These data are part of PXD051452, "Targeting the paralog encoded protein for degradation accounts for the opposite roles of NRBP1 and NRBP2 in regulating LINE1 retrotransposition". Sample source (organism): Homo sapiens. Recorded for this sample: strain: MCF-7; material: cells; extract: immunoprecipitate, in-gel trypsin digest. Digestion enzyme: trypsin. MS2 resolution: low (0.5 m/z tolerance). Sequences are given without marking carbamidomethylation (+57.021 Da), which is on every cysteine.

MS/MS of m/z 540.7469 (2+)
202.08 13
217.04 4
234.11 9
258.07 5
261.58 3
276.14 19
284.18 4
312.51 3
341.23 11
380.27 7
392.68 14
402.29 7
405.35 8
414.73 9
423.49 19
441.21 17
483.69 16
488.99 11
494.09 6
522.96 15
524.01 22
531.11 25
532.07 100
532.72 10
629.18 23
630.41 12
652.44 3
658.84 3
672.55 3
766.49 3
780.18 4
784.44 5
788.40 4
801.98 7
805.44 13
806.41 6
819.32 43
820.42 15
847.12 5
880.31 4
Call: NFW(+3.99)SHETR, good
PTMs: oxidation to kynurenine on W3
Molecular formula: C47H65N15O15
Mass error: +0.7 ppm
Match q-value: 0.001
Species: Homo sapiens
Measured neutral mass: 1079.479 Da
Order taken from the database: S4-H5, T7-R8
Fragment matches:
  276.14 y2
  405.35 y3
  629.18 y5
  819.32 y6
  483.69 y7^2
  805.44 b6
  258.07 y2-H2O
  788.40 b6-NH3
  234.11 a2
  532.07 p-H2O^2
  806.41 b6+i
  820.42 y6+i